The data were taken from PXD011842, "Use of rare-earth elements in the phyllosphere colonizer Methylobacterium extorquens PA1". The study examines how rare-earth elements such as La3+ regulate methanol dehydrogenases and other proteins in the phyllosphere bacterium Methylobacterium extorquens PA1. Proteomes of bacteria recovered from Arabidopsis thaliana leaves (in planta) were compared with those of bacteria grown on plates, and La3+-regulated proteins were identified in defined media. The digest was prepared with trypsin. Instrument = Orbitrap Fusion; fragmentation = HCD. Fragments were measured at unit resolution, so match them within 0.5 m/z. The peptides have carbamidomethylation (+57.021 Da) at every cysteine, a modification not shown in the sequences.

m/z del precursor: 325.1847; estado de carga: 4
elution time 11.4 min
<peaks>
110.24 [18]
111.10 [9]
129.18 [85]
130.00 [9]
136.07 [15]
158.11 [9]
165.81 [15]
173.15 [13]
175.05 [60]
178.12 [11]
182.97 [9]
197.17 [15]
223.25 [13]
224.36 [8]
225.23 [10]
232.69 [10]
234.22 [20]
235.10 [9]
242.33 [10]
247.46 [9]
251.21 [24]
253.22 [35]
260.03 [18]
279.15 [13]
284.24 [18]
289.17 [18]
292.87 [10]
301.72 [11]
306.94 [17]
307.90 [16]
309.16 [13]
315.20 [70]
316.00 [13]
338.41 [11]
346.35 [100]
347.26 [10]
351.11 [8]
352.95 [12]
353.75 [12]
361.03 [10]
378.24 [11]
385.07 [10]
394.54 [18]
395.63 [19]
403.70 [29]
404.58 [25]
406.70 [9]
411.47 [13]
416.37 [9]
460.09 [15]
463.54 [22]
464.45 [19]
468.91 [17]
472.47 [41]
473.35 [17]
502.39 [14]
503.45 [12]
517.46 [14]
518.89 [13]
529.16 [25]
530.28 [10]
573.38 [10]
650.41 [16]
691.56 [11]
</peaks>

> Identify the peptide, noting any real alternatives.
IKLHDTAGMRR
Reliability: confident, 99%

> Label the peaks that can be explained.
110.24 is H immonium; 175.05 is y(1); 242.33 is b(2); 315.20 is y(8)(3+); 346.35 is y(6)(2+); 403.70 is y(7)(2+); 472.47 is y(8)(2+)

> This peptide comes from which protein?
GTPase Der (engA, A0A1S1P018), residues 229 to 239.

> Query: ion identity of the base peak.
m/z 346.35 is due to y(6)(2+), that is, the last 6 residues (TAGMRR), charge 2+.